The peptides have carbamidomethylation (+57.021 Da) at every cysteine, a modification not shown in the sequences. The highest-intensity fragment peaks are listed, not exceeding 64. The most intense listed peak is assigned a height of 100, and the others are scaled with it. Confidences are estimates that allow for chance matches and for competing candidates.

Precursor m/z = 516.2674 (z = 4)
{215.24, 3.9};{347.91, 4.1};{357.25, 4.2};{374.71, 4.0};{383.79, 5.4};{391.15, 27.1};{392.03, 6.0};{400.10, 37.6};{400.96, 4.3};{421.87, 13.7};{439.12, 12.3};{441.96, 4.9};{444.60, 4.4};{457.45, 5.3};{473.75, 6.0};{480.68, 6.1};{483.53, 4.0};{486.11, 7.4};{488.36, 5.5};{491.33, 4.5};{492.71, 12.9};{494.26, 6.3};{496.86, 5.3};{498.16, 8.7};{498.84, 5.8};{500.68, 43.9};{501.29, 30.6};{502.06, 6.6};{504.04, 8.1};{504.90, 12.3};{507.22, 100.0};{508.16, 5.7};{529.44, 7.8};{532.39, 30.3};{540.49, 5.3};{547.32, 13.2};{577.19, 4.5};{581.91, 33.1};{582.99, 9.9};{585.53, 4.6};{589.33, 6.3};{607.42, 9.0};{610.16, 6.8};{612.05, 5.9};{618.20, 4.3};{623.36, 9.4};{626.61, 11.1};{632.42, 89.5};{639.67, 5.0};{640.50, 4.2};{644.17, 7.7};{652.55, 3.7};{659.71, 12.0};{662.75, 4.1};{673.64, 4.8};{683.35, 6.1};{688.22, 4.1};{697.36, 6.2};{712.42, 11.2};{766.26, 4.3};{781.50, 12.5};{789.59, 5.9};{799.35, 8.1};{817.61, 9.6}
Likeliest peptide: YR[Label:13C(6)15N(4)]PHSDIIAVTPSEETAR[Label:13C(6)15N(4)]
Match confidence: 99%
Other candidates: none close
Calculated monoisotopic mass: 2061.0394 Da
Precursor error: +0.5 ppm
Backbone bonds with an ion: 6 of 17
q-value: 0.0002
Source protein: Pyruvate kinase (pyk, Q99TG5)
Organism: Staphylococcus aureus
Observed mass: 2061.040 Da
Residues the ladder does not order: Y1-D6, I7-A9, P12-E14, T16-R18
What each peak is: 357.25 (y3); 486.11 (y4); 799.35 (y7); 400.10 (y7++); 500.68 (y9++); 766.26 (b6); 532.39 (b9++); 581.91 (b10++); 632.42 (b11++); 781.50 (y7-H2O); 547.32 (b4-NH3); 623.36 (b11-H2O++ or a5)

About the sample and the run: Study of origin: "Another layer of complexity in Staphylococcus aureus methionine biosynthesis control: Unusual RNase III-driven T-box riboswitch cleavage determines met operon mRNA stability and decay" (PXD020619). The biological material was derived from Staphylococcus aureus subsp. aureus str. Newman. enzyme=trypsin. The method of fragmentation was CID. The fragment scans are low resolution (about ±0.5 m/z).